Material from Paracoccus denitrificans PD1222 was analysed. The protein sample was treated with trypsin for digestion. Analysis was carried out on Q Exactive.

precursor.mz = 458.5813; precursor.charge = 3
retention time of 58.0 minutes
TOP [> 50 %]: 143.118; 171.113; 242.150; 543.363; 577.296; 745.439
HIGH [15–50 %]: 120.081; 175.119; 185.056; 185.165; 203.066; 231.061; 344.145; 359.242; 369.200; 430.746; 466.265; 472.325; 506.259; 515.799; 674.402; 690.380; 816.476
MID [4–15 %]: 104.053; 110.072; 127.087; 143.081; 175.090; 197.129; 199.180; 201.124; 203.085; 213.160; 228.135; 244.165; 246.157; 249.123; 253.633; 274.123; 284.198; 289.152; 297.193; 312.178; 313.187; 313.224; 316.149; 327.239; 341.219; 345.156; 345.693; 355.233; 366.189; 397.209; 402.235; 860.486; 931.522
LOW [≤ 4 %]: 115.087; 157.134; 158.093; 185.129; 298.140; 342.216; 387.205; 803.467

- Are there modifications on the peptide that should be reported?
  No reportable modification.

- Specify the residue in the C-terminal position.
  Arginine, i.e. R.

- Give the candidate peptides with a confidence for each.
  DDLVAGLIAHGHR
Confidence: high, 99%

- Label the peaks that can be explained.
  110.072 [Imm-H], 158.093 [y1-NH3], 175.119 [y1], 203.066 [a2], 228.135 [internal VAG], 231.061 [b2], 242.150 [internal AGL], 253.633 [y4^2], 284.198 [internal LVA], 289.152 [y5^2], 312.178 [y2], 316.149 [a3], 341.219 [internal LVAG], 344.145 [b3], 345.693 [y6^2], 355.233 [internal AGLI], 369.200 [y3], 402.235 [y7^2], 430.746 [y8^2], 466.265 [y9^2], 506.259 [y4], 515.799 [y10^2], 577.296 [y5], 690.380 [y6], 803.467 [y7], 860.486 [y8], 931.522 [y9]